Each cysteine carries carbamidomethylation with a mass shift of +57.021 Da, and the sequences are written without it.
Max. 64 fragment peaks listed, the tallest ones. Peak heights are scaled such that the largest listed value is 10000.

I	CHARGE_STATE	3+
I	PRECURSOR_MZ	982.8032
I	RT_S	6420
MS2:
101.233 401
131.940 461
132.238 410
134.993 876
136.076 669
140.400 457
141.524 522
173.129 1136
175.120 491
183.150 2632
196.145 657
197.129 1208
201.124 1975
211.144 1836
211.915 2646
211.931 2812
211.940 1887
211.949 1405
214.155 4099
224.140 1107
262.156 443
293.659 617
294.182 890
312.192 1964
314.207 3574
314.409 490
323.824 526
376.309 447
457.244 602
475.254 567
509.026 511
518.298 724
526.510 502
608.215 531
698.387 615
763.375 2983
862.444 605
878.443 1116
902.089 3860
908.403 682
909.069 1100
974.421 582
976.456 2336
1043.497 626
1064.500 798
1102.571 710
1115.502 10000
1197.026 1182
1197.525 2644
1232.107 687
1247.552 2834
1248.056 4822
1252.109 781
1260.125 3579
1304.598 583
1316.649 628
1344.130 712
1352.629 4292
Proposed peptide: QLPITYPSAEEDLASHEDSVPSAMTTR at M+1 - fairly high
Mods: none | Chemical formula: C125H197N33O47S | Monoisotopic mass: 2944.3760 Da | Cleavages seen: 8 of 26 | Measured neutral mass: 2945.388 Da (M+1 peak) | Order taken from the database: Q1-L2, P3-I4, P7-E17, D18-S19, P21-T26
What each peak is: imm Y 136.076, y1+ 175.120, a2+ 214.155, b2-H2O+ 224.140, internal PIT-H2O 294.182, internal PIT 312.192, internal PITY 475.254, b6-H2O+ 698.387, y7+ 763.375, y8+ 862.444, y25+++ 902.089, parent-H2O+++ 976.456, y10+ 1064.500, y21++ 1115.502, y22++ 1197.026, y22++ isotope 1197.525, y23++ 1247.552, y23++ isotope 1248.056, y25-NH3++ 1344.130, y25++ 1352.629

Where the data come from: The sample was taken from Homo sapiens. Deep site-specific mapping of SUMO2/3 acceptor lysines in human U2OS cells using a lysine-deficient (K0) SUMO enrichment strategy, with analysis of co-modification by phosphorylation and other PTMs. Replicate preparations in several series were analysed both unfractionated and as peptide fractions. Enzymatic digestion was performed using trypsin. MS/MS fragmentation: HCD.